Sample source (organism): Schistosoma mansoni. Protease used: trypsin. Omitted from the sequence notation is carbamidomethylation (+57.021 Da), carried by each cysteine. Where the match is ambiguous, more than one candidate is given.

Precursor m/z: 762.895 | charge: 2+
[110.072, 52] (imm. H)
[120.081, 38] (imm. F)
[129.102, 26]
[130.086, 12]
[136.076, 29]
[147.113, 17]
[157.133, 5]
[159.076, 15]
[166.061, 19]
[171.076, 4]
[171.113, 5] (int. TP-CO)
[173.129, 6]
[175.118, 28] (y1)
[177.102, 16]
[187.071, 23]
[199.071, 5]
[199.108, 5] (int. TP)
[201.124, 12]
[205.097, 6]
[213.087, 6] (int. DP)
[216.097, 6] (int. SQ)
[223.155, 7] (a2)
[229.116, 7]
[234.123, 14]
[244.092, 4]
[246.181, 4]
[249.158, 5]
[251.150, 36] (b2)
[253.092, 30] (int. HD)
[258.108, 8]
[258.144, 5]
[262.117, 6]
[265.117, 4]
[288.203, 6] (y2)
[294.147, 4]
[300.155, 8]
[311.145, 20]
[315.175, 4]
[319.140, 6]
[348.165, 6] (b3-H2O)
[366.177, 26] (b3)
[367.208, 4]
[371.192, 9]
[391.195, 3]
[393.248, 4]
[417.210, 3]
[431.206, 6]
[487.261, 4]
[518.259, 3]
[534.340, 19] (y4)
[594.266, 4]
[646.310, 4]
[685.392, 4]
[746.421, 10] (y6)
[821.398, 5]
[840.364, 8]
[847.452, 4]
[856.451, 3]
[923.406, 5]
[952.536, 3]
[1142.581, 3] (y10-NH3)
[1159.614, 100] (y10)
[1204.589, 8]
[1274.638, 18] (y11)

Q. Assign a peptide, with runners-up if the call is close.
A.
* IHDPSQTPDVFIR (99%)

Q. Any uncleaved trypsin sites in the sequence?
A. None were missed.

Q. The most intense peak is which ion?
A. The ion observed at m/z 1159.614 is y10. It represents the last 10 residues (PSQTPDVFIR), charge 1+.

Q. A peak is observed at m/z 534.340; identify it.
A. The signal at m/z 534.340 corresponds to y4, namely the last 4 residues (VFIR), charge 1+.

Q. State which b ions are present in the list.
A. b2 and b3.